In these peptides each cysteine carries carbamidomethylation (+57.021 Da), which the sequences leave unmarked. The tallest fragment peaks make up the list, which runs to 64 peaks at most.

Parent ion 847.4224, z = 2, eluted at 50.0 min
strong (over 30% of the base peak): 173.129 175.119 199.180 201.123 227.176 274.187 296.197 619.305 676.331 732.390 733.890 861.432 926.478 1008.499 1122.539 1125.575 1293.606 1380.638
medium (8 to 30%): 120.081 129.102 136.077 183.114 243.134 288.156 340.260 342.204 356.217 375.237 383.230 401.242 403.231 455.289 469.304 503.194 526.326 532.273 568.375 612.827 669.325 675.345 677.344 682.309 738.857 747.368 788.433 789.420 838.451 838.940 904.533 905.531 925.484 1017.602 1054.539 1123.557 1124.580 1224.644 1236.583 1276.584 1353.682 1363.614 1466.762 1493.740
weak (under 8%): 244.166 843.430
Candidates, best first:
1. LSISGNNFEISEEVR, probability 0.99
Mods: none
Elemental formula: C72H116N20O27
Error: -1.0 ppm
Bond coverage: 13 of 14
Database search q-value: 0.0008
Termini: one end was not made by the enzyme
Residues the ladder does not order: L1-S2
Peaks accounted for: [(120.08, "immonium F"), (173.13, "a2"), (175.12, "y1"), (183.11, "b2-18"), (201.12, "b2"), (243.13, "int. EI"), (274.19, "y2"), (288.16, "int. SIS"), (296.20, "b3-18"), (383.23, "b4-18"), (401.24, "b4"), (403.23, "y3"), (532.27, "y4"), (619.31, "y5"), (669.33, "b7-17"), (682.31, "y12-17^2"), (732.39, "y6"), (738.86, "y13-17^2"), (747.37, "y13^2"), (861.43, "y7"), (1008.50, "y8"), (1122.54, "y9"), (1236.58, "y10"), (1276.58, "y11-17"), (1293.61, "y11"), (1363.61, "y12-17"), (1380.64, "y12")]

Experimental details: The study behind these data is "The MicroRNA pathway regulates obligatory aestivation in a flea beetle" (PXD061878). The material is from Psylliodes chrysocephalus. Conditions of this sample: material: whole body, adult females (pool of 4). Enzyme: trypsin. Instrument = Q Exactive; fragmentation = HCD.